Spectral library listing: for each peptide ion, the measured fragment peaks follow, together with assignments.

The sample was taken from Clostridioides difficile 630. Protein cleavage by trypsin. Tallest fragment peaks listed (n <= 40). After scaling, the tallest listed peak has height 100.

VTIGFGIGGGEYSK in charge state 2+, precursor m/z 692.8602
397.208|2 y(3)
441.213|1
455.265|1
458.240|2
500.287|2 b(5)-18
554.298|1
557.309|2 b(6)-18
571.324|3
583.271|2 y(5)
640.294|15 y(6)
652.382|3
657.299|2
670.393|4 b(7)-18
679.305|3 y(7)-18
687.378|5
697.315|87 y(7)
703.304|2
727.414|3 b(8)-18
786.447|4
810.399|22 y(8)
849.413|4 y(9)-18
867.420|78 y(9)
1014.487|44 y(10)
1053.508|4 y(11)-18
1071.510|100 y(11)
1184.592|63 y(12)
1285.629|7
1504.452|10
1537.738|5
1836.903|8
1898.027|5
3086.784|9
Probability: 0.99

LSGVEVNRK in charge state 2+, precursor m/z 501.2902
250.644|2
329.217|4 a(4)
357.212|1 b(4)
388.229|2
401.228|5
401.234|16 y(7)(2+)
417.256|5 y(3)
435.742|2 y(8)-18(2+)
444.748|13 y(8)(2+)
449.741|2
468.245|2 b(5)-18
468.766|2
474.766|4
483.772|5
486.252|2 b(5)
492.285|11 p-18(2+)
492.767|2
498.239|4
498.314|2 y(4)-18
499.261|4 internal-EVNR
499.298|2 y(4)-17
503.240|7
508.270|2
516.324|30 y(4)
517.272|18
534.908|1
549.349|2
553.793|1
559.922|1
593.554|1
627.356|17 y(5)-18
628.338|5 y(5)-17
645.367|100 y(5)
673.362|17
744.437|10 y(6)
801.458|48 y(7)
855.466|12 b(8)
873.478|17
888.486|12 y(8)
2642.060|21
Probability: 0.99

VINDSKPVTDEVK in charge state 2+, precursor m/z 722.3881
329.129|3
347.140|4
377.270|2
433.227|3
443.211|3
461.222|30
525.333|10
529.271|5
542.245|2 internal-PVTDE
547.307|9
557.292|5
575.302|69
583.352|6
591.298|2 y(5)
593.313|14
628.333|2
639.337|4
641.314|4 internal-PVTDEV
657.355|3 b(6)
670.340|2
687.383|8
705.392|100
769.407|7 y(7)-18
787.419|79 y(7)
915.514|13 y(8)
984.532|5 y(9)-18
986.440|5
1002.544|43 y(9)
1012.461|5
1069.551|14 b(10)
1117.572|9 y(10)
1180.577|11 b(11)-18
1198.593|33 b(11)
1213.596|12 y(11)-18
1231.606|22
1231.616|6 y(11)
1425.749|4
1427.743|3
1443.765|63 p
2444.064|7
Probability: 0.99